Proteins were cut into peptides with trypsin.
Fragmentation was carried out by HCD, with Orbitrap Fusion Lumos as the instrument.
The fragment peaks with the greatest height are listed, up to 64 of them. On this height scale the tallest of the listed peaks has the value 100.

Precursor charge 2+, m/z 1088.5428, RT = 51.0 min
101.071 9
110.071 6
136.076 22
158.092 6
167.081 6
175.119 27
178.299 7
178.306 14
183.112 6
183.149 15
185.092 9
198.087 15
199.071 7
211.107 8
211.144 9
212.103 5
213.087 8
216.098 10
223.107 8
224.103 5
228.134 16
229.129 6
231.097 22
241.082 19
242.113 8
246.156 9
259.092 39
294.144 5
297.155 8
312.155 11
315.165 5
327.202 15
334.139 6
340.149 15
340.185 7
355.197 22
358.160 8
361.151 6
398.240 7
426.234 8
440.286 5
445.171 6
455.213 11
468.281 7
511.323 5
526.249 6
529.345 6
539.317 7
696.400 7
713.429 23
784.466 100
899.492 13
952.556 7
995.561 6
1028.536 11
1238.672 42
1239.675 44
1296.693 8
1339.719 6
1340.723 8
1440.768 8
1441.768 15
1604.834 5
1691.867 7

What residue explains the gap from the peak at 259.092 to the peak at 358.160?
The difference is 99.068, which corresponds to valine (V), residue mass 99.068.

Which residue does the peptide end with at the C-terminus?
Arginine (R)

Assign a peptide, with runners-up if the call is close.
EEVQSYTTPIEDAPSGLIAR
Match confidence: confident
Other contenders: none in contention

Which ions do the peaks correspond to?
m/z 101.071: Imm-Q
m/z 136.076: Imm-Y
m/z 158.092: y1-NH3
m/z 167.081: int PS-H2O
m/z 175.119: y1
m/z 183.149: int PI-CO
m/z 185.092: int PS
m/z 198.087: int QS-H2O
m/z 211.144: int PI
m/z 216.098: int QS
m/z 224.103: int PSG-H2O
m/z 228.134: int VQ
m/z 229.129: y2-NH3
m/z 231.097: a2
m/z 241.082: b2-H2O
m/z 242.113: int PSG
m/z 246.156: y2
m/z 259.092: b2
m/z 297.155: int VQS-H2O
m/z 315.165: int VQS
m/z 340.149: b3-H2O
m/z 340.185: int PIE
m/z 355.197: int PSGL
m/z 358.160: b3
m/z 455.213: int PIED
m/z 468.281: int PSGLI
m/z 526.249: int PIEDA
m/z 529.345: y5
m/z 539.317: int PSGLIA
m/z 696.400: y7-NH3
m/z 713.429: y7
m/z 784.466: y8
m/z 899.492: y9
m/z 1028.536: y10
m/z 1238.672: y12
m/z 1239.675: y12 13C
m/z 1339.719: y13
m/z 1340.723: y13 13C
m/z 1440.768: y14

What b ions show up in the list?
b2 and b3.

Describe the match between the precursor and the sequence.
Since the calculated m/z is 1088.5420, the error works out to +0.7 ppm.

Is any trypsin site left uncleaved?
None were missed.